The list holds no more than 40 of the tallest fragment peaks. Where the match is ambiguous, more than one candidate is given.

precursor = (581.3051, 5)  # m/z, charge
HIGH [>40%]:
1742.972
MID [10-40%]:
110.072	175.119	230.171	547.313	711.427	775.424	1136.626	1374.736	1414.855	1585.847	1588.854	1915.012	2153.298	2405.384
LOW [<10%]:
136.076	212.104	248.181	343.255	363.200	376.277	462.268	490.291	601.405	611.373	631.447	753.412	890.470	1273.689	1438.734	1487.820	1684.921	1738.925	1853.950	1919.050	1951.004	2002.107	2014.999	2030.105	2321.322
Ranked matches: {"[TMT6plex]-IM[Oxidation]GLDLPDGGHLTHGYM[Oxidation]SDVK[TMT6plex]R": "strong"}
Calculated mass: 2901.4883 Da; Mass error: +0.3 ppm; Intensity explained: 45%; Cleavages seen: 8 of 21; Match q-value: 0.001; Residues whose order the peaks leave open: L4-D5, P7-L12, T13-D19, V20-K21
Fragment ions: 175.119 (y1 +R), 631.447 (y3 +VK[TMT6plex]), 1438.734 (y10), 2014.999 (y16), 343.255 (b1 +[TMT6plex]-I), 490.291 (b2 +M[Oxidation]), 547.313 (b3 +G), 775.424 (b5 +LD), 1136.626 (y8-CH4SO), 1273.689 (y9-CH4SO), 1374.736 (y10-CH4SO), 1487.820 (y11-CH4SO), 1738.925 (y14-CH4SO), 1853.950 (y15-CH4SO), 1951.004 (y16-CH4SO), 711.427 (b5-CH4SO), 110.072 (imm H), 136.076 (imm Y), 230.171 (whole tag)

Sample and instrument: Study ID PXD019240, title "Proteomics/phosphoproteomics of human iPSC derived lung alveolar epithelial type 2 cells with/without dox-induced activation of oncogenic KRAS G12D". Sample organism: Homo sapiens. Conditions of this sample: strain: iPSC line with NKX2-1 GFP and SFTPC tdTomato reporters; material: iPSC-derived alveolar epithelial type 2 cells; genotype: doxycycline-inducible KRAS G12D in AAVS1; extract: whole proteome; tmt mix: doxycycline vs vehicle. Digestion: trypsin. The instrument in this experiment was Q Exactive HF-X. The peak lists were processed by MaxQuant, which moves fragments of known charge to their 1+ m/z.